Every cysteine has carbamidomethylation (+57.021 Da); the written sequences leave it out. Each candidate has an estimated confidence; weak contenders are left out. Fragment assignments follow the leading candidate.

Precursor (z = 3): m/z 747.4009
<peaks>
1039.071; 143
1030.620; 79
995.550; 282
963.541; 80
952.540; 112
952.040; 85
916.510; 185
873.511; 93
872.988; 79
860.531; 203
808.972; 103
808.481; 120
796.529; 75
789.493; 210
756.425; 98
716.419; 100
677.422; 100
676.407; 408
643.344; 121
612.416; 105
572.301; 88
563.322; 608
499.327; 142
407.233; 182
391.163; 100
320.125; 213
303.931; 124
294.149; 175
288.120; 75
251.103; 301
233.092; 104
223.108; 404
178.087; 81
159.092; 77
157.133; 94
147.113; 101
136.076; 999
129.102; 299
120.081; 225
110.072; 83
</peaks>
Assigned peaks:
147.11  y1+ +K
294.15  y2+ +M[+15.9949]
407.23  y3+ +L
563.32  y5+ +GV
676.41  y6+ +L
789.49  y7+ +I
860.53  y8+ +A
716.42  y14++
808.48  y16++ +AI
872.99  y17++ +E
916.51  y18++ +S
952.04  y19++ +A
995.55  y20++ +S
1039.07  y21++ +S
251.10  b2+ +YS
129.10  y1-H2O+
499.33  y5-CH4SO+
796.53  y8-CH4SO+
233.09  b2-H2O+
320.13  b3-H2O+
391.16  b4-H2O+
223.11  a2+
288.12  internal ASE
136.08  immonium Y
952.54  y19++ isotope
Suggested sequence: YSSASEAISKADGLAILGVLM[+15.9949]K 99%
Intensity explained: 79%; Backbone bonds with an ion: 14 of 21; Observed mass: 2239.181 Da; Residues whose order the peaks leave open: A7-I8, S9-L14, G18-V19

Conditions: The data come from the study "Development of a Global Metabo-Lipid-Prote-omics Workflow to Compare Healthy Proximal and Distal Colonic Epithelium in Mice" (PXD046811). organism=Mus musculus. Sample conditions: genotype: wild type; health: healthy. Cleaved with trypsin. The fragmentation method was HCD, and the measurements were made on Q Exactive HF-X.